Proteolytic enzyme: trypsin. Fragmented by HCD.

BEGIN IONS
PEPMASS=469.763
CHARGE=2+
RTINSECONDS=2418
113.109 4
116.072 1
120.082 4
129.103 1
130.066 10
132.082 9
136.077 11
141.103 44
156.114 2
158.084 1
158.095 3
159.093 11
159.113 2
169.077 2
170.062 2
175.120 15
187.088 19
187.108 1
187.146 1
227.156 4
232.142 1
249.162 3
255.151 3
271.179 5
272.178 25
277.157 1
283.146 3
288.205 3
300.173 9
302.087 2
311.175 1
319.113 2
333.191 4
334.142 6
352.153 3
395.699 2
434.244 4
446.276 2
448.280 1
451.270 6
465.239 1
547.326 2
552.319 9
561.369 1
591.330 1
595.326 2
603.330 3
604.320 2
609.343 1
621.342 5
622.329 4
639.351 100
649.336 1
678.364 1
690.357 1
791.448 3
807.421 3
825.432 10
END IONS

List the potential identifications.
LWSTYLR [0.99]

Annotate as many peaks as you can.
immonium Y	136.08
y1-NH3	158.10
immonium W	159.09
y1	175.12
internal-YL-CO	249.16
y2-NH3	271.18
a2	272.18
internal-YL	277.16
y2	288.21
b2	300.17
y5-H2O++	311.18
internal-STY-H2O	334.14
internal-STY	352.15
y3-NH3	434.24
y3	451.27
internal-STYL	465.24
y4	552.32
y5-H2O	621.34
y5-NH3	622.33
y5	639.35
y6-H2O	807.42
y6	825.43

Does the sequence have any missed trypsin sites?
None were missed.

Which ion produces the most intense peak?
The peak at m/z 639.351 is y5: the last 5 residues (STYLR), charge 1+.

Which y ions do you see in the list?
y1, y2, y3, y4, y5 and y6.

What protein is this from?
Glutaminyl-peptide cyclotransferase-like protein (QPCTL, Q9NXS2), residues 93 to 99.